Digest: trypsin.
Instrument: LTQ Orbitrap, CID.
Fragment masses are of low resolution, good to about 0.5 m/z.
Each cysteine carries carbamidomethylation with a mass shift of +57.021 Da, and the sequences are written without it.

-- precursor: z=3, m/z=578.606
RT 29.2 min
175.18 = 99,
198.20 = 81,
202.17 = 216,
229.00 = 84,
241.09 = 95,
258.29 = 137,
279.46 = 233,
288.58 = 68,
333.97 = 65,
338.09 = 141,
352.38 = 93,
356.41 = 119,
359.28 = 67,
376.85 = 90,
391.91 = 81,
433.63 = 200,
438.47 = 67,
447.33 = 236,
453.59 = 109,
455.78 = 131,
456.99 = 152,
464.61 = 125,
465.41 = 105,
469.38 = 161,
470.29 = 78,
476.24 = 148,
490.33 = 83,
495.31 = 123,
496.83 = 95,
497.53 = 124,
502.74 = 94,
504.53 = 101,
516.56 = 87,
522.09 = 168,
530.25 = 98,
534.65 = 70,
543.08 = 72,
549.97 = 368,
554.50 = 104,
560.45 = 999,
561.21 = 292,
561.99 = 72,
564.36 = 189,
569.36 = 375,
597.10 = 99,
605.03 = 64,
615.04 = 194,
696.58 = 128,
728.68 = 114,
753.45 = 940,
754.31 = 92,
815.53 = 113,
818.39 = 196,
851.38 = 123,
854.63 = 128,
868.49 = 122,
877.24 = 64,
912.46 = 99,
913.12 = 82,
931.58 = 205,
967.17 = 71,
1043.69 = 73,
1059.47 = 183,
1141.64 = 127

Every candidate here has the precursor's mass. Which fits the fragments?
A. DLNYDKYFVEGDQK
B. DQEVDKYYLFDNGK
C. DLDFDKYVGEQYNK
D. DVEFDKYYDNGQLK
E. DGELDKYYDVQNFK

It is A, DLNYDKYFVEGDQK.

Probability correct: 0.99
Labelled peaks: b2 = 229.00; y5 2+ = 288.58; y4 = 447.33; b7 2+ = 456.99; y12 3+ = 502.74; b8 2+ = 530.25; y10 2+ = 615.04; y11 2+ = 696.58; y12 2+ = 753.45; b7 = 912.46; b8 = 1059.47